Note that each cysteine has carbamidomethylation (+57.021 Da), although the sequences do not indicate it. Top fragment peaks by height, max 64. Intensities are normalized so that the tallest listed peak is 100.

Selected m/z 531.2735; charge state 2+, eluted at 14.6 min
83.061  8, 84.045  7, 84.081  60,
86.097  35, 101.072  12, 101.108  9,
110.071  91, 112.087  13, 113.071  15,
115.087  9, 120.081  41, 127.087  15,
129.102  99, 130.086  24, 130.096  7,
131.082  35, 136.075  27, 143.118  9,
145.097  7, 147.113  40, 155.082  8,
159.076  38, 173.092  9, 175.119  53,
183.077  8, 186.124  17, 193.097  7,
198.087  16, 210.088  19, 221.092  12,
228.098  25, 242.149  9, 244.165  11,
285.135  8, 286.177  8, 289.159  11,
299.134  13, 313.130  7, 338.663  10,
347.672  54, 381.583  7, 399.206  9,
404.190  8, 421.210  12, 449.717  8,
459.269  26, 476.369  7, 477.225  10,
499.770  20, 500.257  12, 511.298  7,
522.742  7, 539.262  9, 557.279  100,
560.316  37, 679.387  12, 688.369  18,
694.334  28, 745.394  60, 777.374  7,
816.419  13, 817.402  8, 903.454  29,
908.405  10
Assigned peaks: 175.119 -> y1, 289.159 -> y2, 459.269 -> y4, 560.316 -> y5, 688.369 -> y6, 745.394 -> y7, 816.419 -> y8, 903.454 -> y9, 159.076 -> b2, 228.098 -> b3-H2O, 299.134 -> b4-H2O, 131.082 -> a2, 84.045 -> Q-NH3 immonium, 86.097 -> L/I immonium, 101.072 -> Q immonium, 112.087 -> R-NH3 immonium
Matches: {"ASSAGQTGLNR": 0.99}
Molecular formula: C41H72N16O17 | Mass error: +5.9 ppm | Explained intensity: 31% | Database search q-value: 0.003 | Protein's organism: Pseudoramibacter alactolyticus
Further peaks fit a co-eluting peptide: YGFHGTSHR, charge 2, m/z 531.25; its peaks: 221.092 -> b2, 399.206 -> y3, 500.257 -> y4, 557.279 -> y5, 694.334 -> y6

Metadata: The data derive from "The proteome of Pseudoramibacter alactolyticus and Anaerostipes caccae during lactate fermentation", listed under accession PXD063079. The study covers Anaerostipes caccae and Pseudoramibacter alactolyticus. Proteolysis: trypsin. Mass spectrometer Q Exactive, fragmentation HCD.